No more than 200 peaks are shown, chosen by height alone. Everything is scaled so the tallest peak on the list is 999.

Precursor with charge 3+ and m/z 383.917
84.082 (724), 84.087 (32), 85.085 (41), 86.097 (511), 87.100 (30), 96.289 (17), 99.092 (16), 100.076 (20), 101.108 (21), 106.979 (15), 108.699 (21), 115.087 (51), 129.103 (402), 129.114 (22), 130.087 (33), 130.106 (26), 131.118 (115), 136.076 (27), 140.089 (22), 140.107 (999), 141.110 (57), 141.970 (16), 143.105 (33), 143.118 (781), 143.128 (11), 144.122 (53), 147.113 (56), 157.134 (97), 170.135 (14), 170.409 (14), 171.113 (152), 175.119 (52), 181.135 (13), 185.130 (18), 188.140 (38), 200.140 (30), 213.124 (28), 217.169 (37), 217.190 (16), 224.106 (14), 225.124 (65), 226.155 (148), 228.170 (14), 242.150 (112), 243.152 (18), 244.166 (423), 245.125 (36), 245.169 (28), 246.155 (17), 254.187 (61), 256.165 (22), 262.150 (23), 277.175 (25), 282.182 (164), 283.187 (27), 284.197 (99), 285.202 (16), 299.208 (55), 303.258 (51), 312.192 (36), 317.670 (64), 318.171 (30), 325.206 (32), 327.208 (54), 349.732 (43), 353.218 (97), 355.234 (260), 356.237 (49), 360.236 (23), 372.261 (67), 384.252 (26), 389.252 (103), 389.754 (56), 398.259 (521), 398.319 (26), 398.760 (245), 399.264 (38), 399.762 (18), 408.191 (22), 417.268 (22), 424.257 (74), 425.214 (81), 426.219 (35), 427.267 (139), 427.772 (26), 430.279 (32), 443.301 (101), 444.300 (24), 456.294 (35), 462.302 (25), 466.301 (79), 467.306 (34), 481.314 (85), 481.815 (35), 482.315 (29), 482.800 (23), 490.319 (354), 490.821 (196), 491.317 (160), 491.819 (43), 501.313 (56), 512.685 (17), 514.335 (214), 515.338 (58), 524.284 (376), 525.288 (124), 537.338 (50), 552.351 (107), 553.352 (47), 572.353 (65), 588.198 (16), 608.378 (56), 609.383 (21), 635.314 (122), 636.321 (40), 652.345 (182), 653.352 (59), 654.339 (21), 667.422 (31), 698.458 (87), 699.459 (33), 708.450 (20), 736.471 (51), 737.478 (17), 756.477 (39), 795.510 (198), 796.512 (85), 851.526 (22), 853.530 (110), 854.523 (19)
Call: AVK(+56.03)PK(+56.03)AAKPK
Match confidence: 90%
Molecular formula: C54H96N14O13; Backbone bonds with an ion: 9 of 9; Stretches of unproven order: none
Identified fragments: [(84.082, "imm. K-NH3"), (85.085, "imm. K-NH3 M+1"), (101.108, "imm. K"), (129.103, "y1-H2O"), (130.087, "y1-NH3"), (130.106, "y1-H2O M+1"), (143.118, "a2"), (144.122, "a2 M+1"), (147.113, "y1"), (171.113, "b2"), (226.155, "y2-H2O"), (244.166, "y2"), (245.169, "y2 M+1"), (349.732, "y6++"), (353.218, "internal PK(+56.03)A"), (355.234, "b3"), (356.237, "b3 M+1"), (360.236, "y9+++"), (372.261, "y3"), (398.259, "y7++"), (398.760, "y7++ M+1"), (399.264, "y7++ M+2"), (399.762, "y7++ M+3"), (424.257, "internal PK(+56.03)AA"), (443.301, "y4"), (444.300, "y4 M+1"), (466.301, "internal K(+56.03)PK(+56.03)"), (467.306, "internal K(+56.03)PK(+56.03) M+1"), (490.319, "y8++"), (490.821, "y8++ M+1"), (514.335, "y5"), (515.338, "y5 M+1"), (537.338, "internal K(+56.03)PK(+56.03)A"), (552.351, "internal PK(+56.03)AAK"), (553.352, "internal PK(+56.03)AAK M+1"), (698.458, "y6"), (699.459, "y6 M+1"), (795.510, "y7"), (796.512, "y7 M+1")]

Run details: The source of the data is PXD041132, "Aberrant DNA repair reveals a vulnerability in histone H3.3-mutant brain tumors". The sample under study is from Homo sapiens. Sample conditions: strain: U2OS; material: cells (histone gel bands from total extract). The digest was prepared with trypsin. Precursors were fragmented using HCD; instrument: Q Exactive HF.